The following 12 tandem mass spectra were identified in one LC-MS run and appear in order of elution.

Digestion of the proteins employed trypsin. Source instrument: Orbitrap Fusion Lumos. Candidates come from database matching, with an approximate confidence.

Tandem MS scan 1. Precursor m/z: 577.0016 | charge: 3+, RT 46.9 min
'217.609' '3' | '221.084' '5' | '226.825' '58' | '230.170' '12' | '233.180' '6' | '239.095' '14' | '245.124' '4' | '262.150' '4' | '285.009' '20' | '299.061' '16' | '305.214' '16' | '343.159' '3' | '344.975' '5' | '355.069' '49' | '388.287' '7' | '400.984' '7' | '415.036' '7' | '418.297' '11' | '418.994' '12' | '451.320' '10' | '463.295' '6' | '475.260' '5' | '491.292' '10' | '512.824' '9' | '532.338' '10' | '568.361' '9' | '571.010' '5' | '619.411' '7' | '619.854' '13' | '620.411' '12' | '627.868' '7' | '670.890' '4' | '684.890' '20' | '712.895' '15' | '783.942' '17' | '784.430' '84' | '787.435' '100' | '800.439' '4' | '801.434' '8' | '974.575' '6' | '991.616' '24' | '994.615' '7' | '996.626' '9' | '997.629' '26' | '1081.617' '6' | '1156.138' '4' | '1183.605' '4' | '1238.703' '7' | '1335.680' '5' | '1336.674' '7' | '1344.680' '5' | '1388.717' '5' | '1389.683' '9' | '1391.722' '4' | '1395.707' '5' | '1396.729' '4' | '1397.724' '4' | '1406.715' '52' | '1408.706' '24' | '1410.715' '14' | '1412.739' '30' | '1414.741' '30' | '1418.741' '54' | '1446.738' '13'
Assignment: [TMTpro]-WTK[TMTpro]ETNVSR
Est. probability: 0.90
Modifications: a TMTpro tag on the N-terminus and a TMTpro tag on K3
Precursor error: +0.8 ppm
Explained intensity: 10%
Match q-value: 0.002
Labelled peaks: 262.150 y2, 475.260 y4, 1238.703 y8, 619.854 y8++, 491.292 b1, 512.824 b3++, 627.868 b5++, 684.890 b6++, 245.124 y2-NH3, 463.295 a1, 305.214 tag ion

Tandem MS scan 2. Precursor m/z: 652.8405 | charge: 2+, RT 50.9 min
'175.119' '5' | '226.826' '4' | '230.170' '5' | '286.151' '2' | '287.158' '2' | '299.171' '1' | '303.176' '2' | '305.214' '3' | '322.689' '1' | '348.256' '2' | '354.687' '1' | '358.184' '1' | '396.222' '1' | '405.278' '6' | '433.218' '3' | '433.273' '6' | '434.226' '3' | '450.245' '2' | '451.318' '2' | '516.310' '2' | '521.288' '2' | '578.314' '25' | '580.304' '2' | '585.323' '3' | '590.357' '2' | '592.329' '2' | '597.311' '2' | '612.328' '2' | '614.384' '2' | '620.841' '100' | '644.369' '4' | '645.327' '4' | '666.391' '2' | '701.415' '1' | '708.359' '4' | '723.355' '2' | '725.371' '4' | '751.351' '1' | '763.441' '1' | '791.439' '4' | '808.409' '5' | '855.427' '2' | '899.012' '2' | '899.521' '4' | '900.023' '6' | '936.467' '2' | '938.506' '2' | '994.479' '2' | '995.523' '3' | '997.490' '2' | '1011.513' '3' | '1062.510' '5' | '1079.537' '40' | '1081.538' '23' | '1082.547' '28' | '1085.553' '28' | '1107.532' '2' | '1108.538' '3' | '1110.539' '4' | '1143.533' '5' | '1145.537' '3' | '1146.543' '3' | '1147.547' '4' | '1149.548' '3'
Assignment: [TMTpro]-QM[Oxidation]QFFGAR
Est. probability: 0.90
Modifications: a TMTpro tag on the N-terminus and oxidation on M2
Precursor error: -0.3 ppm
Explained intensity: 40%
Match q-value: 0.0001
Labelled peaks: 175.119 y1, 303.176 y3, 450.245 y4, 597.311 y5, 725.371 y6, 433.273 b1, 580.304 b2, 708.359 b3, 855.427 b4, 286.151 y3-NH3, 433.218 y4-NH3, 808.409 y7-CH4SO, 516.310 b2-CH4SO, 644.369 b3-CH4SO, 791.439 b4-CH4SO, 938.506 b5-CH4SO, 995.523 b6-CH4SO, 405.278 a1, 620.841 prec-CH4SO++, 305.214 tag ion

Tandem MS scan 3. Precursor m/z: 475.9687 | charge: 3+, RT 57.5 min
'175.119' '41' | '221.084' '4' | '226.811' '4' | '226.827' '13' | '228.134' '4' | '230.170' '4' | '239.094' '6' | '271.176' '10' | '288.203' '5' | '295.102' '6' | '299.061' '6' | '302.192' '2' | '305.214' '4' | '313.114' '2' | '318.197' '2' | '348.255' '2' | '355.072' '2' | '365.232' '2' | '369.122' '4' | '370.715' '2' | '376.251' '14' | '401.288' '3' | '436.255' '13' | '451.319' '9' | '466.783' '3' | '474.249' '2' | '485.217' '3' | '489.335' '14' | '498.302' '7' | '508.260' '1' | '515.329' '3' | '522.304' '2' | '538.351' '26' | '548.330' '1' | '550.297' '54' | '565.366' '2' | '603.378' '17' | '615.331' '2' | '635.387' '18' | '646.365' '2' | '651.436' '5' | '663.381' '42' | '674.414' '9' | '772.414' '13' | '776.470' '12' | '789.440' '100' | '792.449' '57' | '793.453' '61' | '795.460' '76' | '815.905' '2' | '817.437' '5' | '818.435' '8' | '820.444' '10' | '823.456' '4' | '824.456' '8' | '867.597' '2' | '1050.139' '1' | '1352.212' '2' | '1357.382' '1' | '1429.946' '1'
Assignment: [TMTpro]-AINATLSK[TMTpro]
Est. probability: 0.90
Modifications: a TMTpro tag on the N-terminus and a TMTpro tag on K8
Precursor error: -0.4 ppm
Explained intensity: 13%
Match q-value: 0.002
Labelled peaks: 451.319 y1, 538.351 y2, 651.436 y3, 376.251 b1, 489.335 b2, 603.378 b3, 674.414 b4, 348.255 a1, 305.214 tag ion

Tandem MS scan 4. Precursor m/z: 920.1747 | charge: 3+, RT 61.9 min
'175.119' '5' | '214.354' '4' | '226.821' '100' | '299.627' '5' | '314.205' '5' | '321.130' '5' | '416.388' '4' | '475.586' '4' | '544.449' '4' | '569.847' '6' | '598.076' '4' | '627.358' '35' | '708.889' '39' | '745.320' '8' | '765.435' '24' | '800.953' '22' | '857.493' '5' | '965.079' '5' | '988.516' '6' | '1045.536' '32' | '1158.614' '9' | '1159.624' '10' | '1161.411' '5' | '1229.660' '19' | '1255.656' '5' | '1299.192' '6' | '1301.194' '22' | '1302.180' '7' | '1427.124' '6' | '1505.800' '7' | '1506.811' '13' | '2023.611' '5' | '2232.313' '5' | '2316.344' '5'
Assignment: [TMTpro]-TK[TMTpro]HYDYIAIGGGSGGIASINR
Est. probability: 0.90
Modifications: a TMTpro tag on the N-terminus and a TMTpro tag on K2
Precursor error: -1.3 ppm
Explained intensity: 52%
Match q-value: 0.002
Labelled peaks: 175.119 y1, 988.516 y11, 1045.536 y12, 1158.614 y13, 1229.660 y14, 1505.800 y16, 569.847 b4++, 627.358 b5++, 708.889 b6++, 765.435 b7++, 800.953 b8++, 857.493 b9++, 1159.624 y13 isotope, 1506.811 y16 isotope

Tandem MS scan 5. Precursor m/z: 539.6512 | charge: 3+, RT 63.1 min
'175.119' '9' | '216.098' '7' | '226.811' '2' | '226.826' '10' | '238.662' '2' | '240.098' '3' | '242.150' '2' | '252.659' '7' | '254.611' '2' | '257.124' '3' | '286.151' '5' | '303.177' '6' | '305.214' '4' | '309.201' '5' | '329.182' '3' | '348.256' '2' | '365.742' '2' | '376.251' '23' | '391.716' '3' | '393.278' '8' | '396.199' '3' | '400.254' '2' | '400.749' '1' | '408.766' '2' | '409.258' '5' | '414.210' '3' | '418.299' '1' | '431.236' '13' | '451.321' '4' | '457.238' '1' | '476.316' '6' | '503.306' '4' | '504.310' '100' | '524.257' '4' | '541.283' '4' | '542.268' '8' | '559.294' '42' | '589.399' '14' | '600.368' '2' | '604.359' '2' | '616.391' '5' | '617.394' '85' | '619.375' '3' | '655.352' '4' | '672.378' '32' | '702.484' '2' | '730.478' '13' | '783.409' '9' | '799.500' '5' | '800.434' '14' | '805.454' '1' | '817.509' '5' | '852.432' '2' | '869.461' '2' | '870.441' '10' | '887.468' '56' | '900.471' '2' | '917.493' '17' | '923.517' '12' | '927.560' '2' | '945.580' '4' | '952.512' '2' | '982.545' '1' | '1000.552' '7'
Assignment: [TMTpro]-AQLLSQIQQQR
Est. probability: 0.99
Modifications: a TMTpro tag on the N-terminus
Precursor error: -0.8 ppm
Explained intensity: 81%
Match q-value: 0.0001
Labelled peaks: 175.119 y1, 303.177 y2, 431.236 y3, 559.294 y4, 672.378 y5, 800.434 y6, 887.468 y7, 1000.552 y8, 376.251 b1, 504.310 b2, 617.394 b3, 730.478 b4, 817.509 b5, 286.151 y2-NH3, 414.210 y3-NH3, 541.283 y4-H2O, 542.268 y4-NH3, 655.352 y5-NH3, 783.409 y6-NH3, 869.461 y7-H2O, 870.441 y7-NH3, 982.545 y8-H2O, 600.368 b3-NH3, 799.500 b5-H2O, 927.560 b6-H2O, 348.256 a1, 476.316 a2, 589.399 a3, 702.484 a4, 216.098 int SQ, 242.150 int QL, 257.124 int QQ, 329.182 int LSQ, 457.238 int SQIQ, 305.214 tag ion

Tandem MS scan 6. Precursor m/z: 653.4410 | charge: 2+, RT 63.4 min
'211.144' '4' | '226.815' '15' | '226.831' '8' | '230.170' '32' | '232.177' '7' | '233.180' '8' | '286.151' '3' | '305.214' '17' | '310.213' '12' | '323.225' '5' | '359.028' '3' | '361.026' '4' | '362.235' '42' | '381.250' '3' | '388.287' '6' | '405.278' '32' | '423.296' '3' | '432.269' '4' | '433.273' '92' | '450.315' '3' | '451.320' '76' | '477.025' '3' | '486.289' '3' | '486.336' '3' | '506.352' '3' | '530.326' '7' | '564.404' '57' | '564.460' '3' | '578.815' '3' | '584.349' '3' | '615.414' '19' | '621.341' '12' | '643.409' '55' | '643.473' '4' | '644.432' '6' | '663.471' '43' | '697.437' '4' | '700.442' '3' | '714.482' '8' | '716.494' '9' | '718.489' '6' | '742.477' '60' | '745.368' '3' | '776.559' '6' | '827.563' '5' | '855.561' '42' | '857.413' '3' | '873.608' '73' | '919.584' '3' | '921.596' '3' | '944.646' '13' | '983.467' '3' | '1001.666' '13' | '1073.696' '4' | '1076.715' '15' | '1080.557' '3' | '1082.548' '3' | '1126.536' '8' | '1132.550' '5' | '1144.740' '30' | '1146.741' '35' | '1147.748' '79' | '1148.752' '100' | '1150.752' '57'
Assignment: [TMTpro]-GAPIVIK[TMTpro]
Est. probability: 0.99
Modifications: a TMTpro tag on the N-terminus and a TMTpro tag on K7
Precursor error: -0.2 ppm
Explained intensity: 56%
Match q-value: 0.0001
Labelled peaks: 451.320 y1, 564.404 y2, 663.471 y3, 776.559 y4, 873.608 y5, 944.646 y6, 362.235 b1, 433.273 b2, 530.326 b3, 643.409 b4, 742.477 b5, 855.561 b6, 405.278 a2, 615.414 a4, 714.482 a5, 827.563 a6, 644.432 prec-H2O++, 211.144 int PI, 310.213 int PIV, 381.250 int APIV, 423.296 int PIVI, 305.214 tag ion

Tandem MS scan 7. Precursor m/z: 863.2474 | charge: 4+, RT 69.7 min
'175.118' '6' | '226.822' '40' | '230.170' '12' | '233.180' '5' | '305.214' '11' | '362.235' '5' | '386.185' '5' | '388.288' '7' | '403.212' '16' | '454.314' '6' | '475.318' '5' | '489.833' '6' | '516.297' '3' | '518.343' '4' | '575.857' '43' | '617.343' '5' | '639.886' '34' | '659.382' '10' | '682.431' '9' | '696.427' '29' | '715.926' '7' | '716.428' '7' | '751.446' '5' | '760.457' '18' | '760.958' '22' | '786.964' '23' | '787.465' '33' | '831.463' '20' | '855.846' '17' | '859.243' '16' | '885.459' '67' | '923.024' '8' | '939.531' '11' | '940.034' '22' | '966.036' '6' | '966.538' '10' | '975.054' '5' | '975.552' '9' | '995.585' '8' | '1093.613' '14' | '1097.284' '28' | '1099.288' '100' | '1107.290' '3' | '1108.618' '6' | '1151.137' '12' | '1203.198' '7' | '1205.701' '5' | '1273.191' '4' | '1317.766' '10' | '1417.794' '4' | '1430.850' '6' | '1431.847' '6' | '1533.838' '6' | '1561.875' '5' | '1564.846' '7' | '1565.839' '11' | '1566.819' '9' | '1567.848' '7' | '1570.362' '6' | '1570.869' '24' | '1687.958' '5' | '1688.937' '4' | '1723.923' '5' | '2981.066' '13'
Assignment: [TMTpro]-GLK[TMTpro]AGDQIQSGVDAAIK[TMTpro]PGNTLPMR
Est. probability: 0.99
Modifications: a TMTpro tag on the N-terminus, a TMTpro tag on K3 and a TMTpro tag on K17
Precursor error: -1.2 ppm
Explained intensity: 54%
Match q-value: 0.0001
Labelled peaks: 175.118 y1, 403.212 y3, 516.297 y4, 617.343 y5, 885.459 y8, 1317.766 y9, 659.382 y9++, 1430.850 y10, 715.926 y10++, 751.446 y11++, 786.964 y12++, 1687.958 y13, 966.036 y16++, 362.235 b1, 475.318 b2, 454.314 b3++, 489.833 b4++, 518.343 b5++, 575.857 b6++, 639.886 b7++, 696.427 b8++, 760.457 b9++, 939.531 b13++, 975.054 b14++, 855.846 b17+++, 386.185 y3-NH3, 966.538 b14-NH3++, 305.214 tag ion, 716.428 y10++ isotope, 760.958 b9++ isotope, 787.465 y12++ isotope, 940.034 b13++ isotope, 975.552 b14++ isotope, 1431.847 y10 isotope

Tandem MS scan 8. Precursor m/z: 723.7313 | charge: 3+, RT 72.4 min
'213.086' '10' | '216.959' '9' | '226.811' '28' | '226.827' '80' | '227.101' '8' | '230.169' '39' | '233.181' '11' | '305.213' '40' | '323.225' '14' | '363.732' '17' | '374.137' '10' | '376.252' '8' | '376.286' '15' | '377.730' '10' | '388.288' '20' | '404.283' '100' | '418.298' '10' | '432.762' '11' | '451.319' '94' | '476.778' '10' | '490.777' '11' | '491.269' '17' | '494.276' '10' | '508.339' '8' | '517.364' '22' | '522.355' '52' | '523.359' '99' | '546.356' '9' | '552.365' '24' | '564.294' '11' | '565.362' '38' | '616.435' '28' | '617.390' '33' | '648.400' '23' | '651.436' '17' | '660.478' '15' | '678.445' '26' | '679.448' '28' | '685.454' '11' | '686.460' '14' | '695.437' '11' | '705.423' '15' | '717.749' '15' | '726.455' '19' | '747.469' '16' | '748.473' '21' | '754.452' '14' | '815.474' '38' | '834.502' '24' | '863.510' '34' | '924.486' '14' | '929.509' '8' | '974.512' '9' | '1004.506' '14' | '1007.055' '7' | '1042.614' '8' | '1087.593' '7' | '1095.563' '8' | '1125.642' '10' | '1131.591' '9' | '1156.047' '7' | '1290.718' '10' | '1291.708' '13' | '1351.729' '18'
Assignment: [TMTpro]-LQAHPEM[Oxidation]LNPSVPLFR
Est. probability: 0.90
Modifications: a TMTpro tag on the N-terminus and oxidation on M7
Precursor error: -0.7 ppm
Explained intensity: 18%
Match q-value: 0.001
Labelled peaks: 815.474 y7, 929.509 y8, 1042.614 y9, 418.298 b1, 546.356 b2, 617.390 b3, 754.452 b4, 377.730 b4++, 490.777 b6++, 564.294 b7++, 1125.642 y10-CH4SO, 1351.729 y12-CH4SO, 1290.718 b9-CH4SO, 726.455 a4, 305.213 tag ion
Apparently also in the isolation window: [TMTpro]-VPFVSPASTNPDVTK[TMTpro] (3+), giving 451.319 y1, 552.365 y2, 648.400 b3, 651.436 y3, 747.469 b4, 834.502 b5, 863.510 y5

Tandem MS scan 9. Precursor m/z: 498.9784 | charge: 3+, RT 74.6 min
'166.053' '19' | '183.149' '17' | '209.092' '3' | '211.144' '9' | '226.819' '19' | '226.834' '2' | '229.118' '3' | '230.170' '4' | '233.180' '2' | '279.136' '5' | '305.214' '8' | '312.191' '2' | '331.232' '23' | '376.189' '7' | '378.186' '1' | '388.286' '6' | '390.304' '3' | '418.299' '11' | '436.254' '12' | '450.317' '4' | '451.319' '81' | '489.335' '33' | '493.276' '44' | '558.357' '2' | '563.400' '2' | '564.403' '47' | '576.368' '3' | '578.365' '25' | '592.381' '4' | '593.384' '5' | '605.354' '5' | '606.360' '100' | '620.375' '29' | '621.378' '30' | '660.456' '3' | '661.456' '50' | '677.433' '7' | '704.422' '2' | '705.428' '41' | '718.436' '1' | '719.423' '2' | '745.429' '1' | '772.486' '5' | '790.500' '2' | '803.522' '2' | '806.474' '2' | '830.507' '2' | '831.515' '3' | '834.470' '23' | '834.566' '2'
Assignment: [TMTpro]-MGLVEPLK[TMTpro]
Est. probability: 0.99
Modifications: a TMTpro tag on the N-terminus and a TMTpro tag on K8
Precursor error: -0.2 ppm
Explained intensity: 70%
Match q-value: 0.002
Labelled peaks: 451.319 y1, 564.403 y2, 661.456 y3, 331.232 y3++, 790.500 y4, 436.254 b1, 493.276 b2, 606.360 b3, 705.428 b4, 834.470 b5, 772.486 y4-H2O, 578.365 a3, 677.433 a4, 806.474 a5, 183.149 int PL-CO, 211.144 int PL, 229.118 int VE, 305.214 tag ion

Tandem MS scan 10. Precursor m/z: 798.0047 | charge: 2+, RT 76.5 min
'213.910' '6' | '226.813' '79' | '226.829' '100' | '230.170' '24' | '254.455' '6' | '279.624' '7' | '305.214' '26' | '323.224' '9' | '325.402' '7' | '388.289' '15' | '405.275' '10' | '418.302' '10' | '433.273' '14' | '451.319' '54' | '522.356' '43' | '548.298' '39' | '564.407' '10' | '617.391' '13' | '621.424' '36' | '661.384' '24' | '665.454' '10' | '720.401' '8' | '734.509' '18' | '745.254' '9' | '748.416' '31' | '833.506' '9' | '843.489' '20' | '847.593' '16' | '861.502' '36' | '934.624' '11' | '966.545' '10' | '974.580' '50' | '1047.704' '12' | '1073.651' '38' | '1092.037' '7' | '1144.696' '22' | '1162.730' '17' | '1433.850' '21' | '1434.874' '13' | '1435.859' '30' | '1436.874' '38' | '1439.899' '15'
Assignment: [TMTpro]-QDLSLLVAK[TMTpro]
Est. probability: 0.99
Modifications: a TMTpro tag on the N-terminus and a TMTpro tag on K9
Precursor error: -0.2 ppm
Explained intensity: 54%
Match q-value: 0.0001
Labelled peaks: 451.319 y1, 522.356 y2, 621.424 y3, 734.509 y4, 847.593 y5, 934.624 y6, 1047.704 y7, 1162.730 y8, 433.273 b1, 548.298 b2, 661.384 b3, 748.416 b4, 861.502 b5, 974.580 b6, 1073.651 b7, 1144.696 b8, 843.489 b5-H2O, 405.275 a1, 833.506 a5, 305.214 tag ion

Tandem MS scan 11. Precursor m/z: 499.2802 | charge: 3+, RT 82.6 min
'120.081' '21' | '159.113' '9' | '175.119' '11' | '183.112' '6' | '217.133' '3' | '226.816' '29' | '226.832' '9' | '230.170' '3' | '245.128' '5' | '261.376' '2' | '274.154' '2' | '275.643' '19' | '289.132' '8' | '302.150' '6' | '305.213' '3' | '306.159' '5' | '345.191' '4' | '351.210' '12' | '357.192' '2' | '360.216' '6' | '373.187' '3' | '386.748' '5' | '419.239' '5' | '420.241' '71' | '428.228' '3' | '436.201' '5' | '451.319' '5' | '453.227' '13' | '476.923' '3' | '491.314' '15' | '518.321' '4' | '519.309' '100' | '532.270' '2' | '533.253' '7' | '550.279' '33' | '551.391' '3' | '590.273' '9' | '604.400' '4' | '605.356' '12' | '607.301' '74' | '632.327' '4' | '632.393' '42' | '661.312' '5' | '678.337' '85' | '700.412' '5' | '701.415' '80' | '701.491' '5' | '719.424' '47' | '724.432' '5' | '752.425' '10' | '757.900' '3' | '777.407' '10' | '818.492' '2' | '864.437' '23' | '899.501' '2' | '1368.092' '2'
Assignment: [TMTpro]-DVLSVAGPFMR
Est. probability: 0.99
Modifications: a TMTpro tag on the N-terminus
Precursor error: -0.1 ppm
Explained intensity: 81%
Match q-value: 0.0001
Labelled peaks: 175.119 y1, 306.159 y2, 453.227 y3, 550.279 y4, 275.643 y4++, 607.301 y5, 678.337 y6, 777.407 y7, 864.437 y8, 420.241 b1, 519.309 b2, 632.393 b3, 719.424 b4, 818.492 b5, 289.132 y2-NH3, 436.201 y3-NH3, 532.270 y4-H2O, 533.253 y4-NH3, 590.273 y5-NH3, 661.312 y6-NH3, 701.415 b4-H2O, 491.314 a2, 604.400 a3, 217.133 int PF-CO, 245.128 int PF, 302.150 int GPF, 373.187 int AGPF, 120.081 immonium F, 305.213 tag ion

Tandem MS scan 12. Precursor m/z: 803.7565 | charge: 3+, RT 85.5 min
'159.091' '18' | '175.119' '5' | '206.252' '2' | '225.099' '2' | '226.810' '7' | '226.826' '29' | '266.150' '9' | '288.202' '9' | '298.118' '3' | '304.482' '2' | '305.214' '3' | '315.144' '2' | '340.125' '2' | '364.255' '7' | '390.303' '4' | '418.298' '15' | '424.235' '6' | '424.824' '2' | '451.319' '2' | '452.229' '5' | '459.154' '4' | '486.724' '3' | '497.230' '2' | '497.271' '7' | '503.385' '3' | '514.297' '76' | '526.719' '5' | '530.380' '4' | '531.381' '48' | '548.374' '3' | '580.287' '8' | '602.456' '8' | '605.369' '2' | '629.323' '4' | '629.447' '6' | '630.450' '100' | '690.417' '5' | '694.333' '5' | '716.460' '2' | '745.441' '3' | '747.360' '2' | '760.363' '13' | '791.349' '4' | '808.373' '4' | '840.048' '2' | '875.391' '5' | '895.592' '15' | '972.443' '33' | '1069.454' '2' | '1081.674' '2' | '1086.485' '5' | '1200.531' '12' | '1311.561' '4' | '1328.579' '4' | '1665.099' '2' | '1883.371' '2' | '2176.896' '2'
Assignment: [TMTpro]-LLVPPAWQNNPDMDPELR
Est. probability: 0.99
Modifications: a TMTpro tag on the N-terminus
Precursor error: -0.3 ppm
Explained intensity: 79%
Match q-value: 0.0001
Labelled peaks: 175.119 y1, 288.202 y2, 514.297 y4, 629.323 y5, 760.363 y6, 875.391 y7, 972.443 y8, 486.724 y8++, 1086.485 y9, 1200.531 y10, 1328.579 y11, 418.298 b1, 531.381 b2, 630.450 b3, 895.592 b6, 1081.674 b7, 497.271 y4-NH3, 1069.454 y9-NH3, 1311.561 y11-NH3, 390.303 a1, 503.385 a2, 602.456 a3, 266.150 int PPA, 315.144 int WQ, 452.229 int PPAW, 459.154 int PDMD, 580.287 int PPAWQ, 694.333 int PPAWQN, 159.091 immonium W, 305.214 tag ion